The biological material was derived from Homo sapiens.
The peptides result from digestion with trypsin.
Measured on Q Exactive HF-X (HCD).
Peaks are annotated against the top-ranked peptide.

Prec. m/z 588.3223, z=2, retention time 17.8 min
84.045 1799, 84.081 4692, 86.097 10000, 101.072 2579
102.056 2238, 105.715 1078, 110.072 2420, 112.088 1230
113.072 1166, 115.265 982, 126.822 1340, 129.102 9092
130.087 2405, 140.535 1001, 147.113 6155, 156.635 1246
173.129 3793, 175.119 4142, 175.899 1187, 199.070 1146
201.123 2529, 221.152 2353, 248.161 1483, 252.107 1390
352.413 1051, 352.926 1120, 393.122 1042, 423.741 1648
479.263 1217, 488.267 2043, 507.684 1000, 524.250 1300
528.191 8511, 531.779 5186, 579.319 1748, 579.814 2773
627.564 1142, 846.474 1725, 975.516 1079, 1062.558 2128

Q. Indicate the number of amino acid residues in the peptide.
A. Its length is 10 residues.

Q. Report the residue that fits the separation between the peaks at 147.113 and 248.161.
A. The spacing comes out at 101.048. That corresponds to threonine (T), residue mass 101.048.

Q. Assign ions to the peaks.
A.
ion	m/z
y1 +K	147.113
y2 +T	248.161
y7	846.474
y7++	423.741
y8 +E	975.516
y8++	488.267
y9 +S	1062.558
y9++	531.779
b2 +LS	201.123
y1-H2O	129.102
y1-NH3	130.087
y8-H2O++	479.263
a2	173.129
prec-H2O++	579.319
prec-NH3++	579.814
immonium E-H2O	84.045
immonium K-NH3	84.081
immonium L/I	86.097
immonium Q	101.072
immonium E	102.056
immonium R-NH3	112.088

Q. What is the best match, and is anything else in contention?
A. LSETVRQNTK - 99%

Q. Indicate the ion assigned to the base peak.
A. m/z 86.097 is due to immonium L/I, that is, the immonium ion of leucine or isoleucine.